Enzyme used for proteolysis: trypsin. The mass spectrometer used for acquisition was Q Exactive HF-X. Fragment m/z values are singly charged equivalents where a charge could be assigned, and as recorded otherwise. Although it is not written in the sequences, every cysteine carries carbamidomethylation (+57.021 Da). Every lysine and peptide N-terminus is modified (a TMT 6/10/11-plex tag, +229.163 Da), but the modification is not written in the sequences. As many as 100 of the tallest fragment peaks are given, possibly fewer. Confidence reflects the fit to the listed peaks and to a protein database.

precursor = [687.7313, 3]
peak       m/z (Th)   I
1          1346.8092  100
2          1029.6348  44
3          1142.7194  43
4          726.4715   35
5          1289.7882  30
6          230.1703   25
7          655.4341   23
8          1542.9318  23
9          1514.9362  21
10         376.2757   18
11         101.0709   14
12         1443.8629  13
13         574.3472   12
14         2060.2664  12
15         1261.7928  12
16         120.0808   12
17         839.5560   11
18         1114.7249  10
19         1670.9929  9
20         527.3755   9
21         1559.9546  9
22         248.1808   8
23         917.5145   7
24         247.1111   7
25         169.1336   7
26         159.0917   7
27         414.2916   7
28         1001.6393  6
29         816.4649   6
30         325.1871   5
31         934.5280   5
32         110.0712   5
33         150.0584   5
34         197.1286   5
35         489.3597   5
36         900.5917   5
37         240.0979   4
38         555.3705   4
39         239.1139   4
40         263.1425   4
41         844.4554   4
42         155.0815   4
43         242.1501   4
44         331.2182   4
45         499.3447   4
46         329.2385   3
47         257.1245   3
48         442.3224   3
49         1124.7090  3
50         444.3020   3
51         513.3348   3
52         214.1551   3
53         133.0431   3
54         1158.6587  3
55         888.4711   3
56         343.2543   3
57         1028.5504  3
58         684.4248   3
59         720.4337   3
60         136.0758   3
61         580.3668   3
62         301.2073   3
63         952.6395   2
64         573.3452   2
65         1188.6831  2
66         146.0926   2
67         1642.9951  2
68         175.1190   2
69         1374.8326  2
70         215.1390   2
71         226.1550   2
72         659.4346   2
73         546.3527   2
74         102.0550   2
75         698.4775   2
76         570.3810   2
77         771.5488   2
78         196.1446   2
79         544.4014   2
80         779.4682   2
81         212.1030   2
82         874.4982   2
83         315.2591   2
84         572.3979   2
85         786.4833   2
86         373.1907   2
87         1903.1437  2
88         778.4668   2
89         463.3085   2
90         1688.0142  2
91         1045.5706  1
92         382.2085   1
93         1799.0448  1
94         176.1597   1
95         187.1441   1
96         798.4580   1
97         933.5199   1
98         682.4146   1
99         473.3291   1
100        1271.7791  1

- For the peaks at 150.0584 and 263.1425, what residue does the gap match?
  The difference is 113.0841, which corresponds to leucine or isoleucine (L/I), residue mass 113.0841.

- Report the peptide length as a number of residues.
  Residue count: 14.

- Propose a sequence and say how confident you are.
  IAKEEIFGPVQQIM
Assignment confidence: 99%

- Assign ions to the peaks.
  150.0584: y1
263.1425: y2
343.2543: b1
414.2916: b2
771.5488: b3
900.5917: b4
1029.6348: b5
1142.7194: b6
1289.7882: b7
1346.8092: b8
1443.8629: b9
1542.9318: b10
1670.9929: b11
1799.0448: b12
373.1907: y3-H2O
1124.7090: b6-H2O
1271.7791: b7-H2O
315.2591: a1
1001.6393: a5
1114.7249: a6
1261.7928: a7
1514.9362: a10
1642.9951: a11
155.0815: internal-GP
169.1336: internal-PV-CO
197.1286: internal-PV
214.1551: internal-QI-CO
242.1501: internal-QI
257.1245: internal-QQ
325.1871: internal-PVQ
382.2085: internal-GPVQ
101.0709: imm. Q
102.0550: imm. E
120.0808: imm. F
230.1703: tag ion

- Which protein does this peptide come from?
  Aldehyde dehydrogenase 1A1 (ALDH1A1, P00352), residues 396 to 409.

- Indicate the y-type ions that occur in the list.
  y1 and y2.